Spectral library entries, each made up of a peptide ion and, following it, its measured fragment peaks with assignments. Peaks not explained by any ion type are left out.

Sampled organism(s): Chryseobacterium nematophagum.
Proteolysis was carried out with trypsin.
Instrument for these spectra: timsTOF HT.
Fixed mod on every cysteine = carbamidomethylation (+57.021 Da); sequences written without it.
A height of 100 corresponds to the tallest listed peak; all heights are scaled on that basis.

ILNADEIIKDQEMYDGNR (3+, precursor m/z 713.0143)
412.254 7 b4
498.207 3 y8-NH3²⁺
624.273 11 y5
656.319 7 b6
707.335 6 p-NH3³⁺
741.357 2 y12²⁺
755.311 11 y6
863.399 10 y14²⁺
884.350 3 y7
1012.409 4 y8
1127.438 6 y9
1255.533 11 y10
1368.614 13 y11
1610.750 10 y13
1708.767 4 y14-NH3
1725.786 23 y14
1892.822 11 y16-H2O
1910.862 100 y16
2006.922 8 y17-NH3
2023.956 19 y17
Probability: 0.99